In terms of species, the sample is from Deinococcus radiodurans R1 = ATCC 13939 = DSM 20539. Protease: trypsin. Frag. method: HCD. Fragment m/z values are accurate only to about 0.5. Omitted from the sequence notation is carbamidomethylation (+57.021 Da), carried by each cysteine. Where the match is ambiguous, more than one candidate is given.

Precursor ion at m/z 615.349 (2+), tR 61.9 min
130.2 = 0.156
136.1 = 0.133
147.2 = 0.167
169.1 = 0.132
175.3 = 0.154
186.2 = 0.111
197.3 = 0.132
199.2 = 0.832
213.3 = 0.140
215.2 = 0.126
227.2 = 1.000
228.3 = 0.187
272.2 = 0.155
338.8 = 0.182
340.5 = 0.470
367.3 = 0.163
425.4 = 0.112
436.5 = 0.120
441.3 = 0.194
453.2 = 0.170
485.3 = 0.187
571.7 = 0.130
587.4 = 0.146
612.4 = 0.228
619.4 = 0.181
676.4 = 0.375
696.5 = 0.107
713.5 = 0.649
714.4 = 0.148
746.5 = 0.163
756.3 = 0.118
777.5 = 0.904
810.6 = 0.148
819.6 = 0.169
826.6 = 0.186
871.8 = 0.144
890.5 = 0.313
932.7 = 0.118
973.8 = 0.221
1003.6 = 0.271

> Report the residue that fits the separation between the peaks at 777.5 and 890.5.
The separation is 113.0, consistent with leucine or isoleucine (L/I) at residue mass 113.1.

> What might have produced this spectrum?
LLLITGPNM[Oxidation]GGK 99%

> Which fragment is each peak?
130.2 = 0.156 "y1-NH3"
136.1 = 0.133 "unassigned"
147.2 = 0.167 "y1"
169.1 = 0.132 "unassigned"
175.3 = 0.154 "unassigned"
186.2 = 0.111 "y2-H2O"
197.3 = 0.132 "unassigned"
199.2 = 0.832 "a2"
213.3 = 0.140 "unassigned"
215.2 = 0.126 "unassigned"
227.2 = 1.000 "b2"
228.3 = 0.187 "unassigned"
272.2 = 0.155 "unassigned"
338.8 = 0.182 "y7 2+"
340.5 = 0.470 "b3"
367.3 = 0.163 "unassigned"
425.4 = 0.112 "a4"
436.5 = 0.120 "unassigned"
441.3 = 0.194 "unassigned"
453.2 = 0.170 "unassigned"
485.3 = 0.187 "unassigned"
571.7 = 0.130 "unassigned"
587.4 = 0.146 "unassigned"
612.4 = 0.228 "unassigned"
619.4 = 0.181 "y6"
676.4 = 0.375 "y7"
696.5 = 0.107 "unassigned"
713.5 = 0.649 "unassigned"
714.4 = 0.148 "unassigned"
746.5 = 0.163 "unassigned"
756.3 = 0.118 "unassigned"
777.5 = 0.904 "y8"
810.6 = 0.148 "unassigned"
819.6 = 0.169 "unassigned"
826.6 = 0.186 "unassigned"
871.8 = 0.144 "unassigned"
890.5 = 0.313 "y9"
932.7 = 0.118 "unassigned"
973.8 = 0.221 "unassigned"
1003.6 = 0.271 "y10"

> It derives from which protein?
Endonuclease MutS2 (mutS2, Q9RSZ3), residues 322 to 333.

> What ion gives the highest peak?
Peak at m/z 227.2, assigned b2: the first 2 residues (LL), charge 1+.

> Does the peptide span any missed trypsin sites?
The peptide contains none.

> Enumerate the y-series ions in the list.
y1, y6, y7, y8, y9 and y10.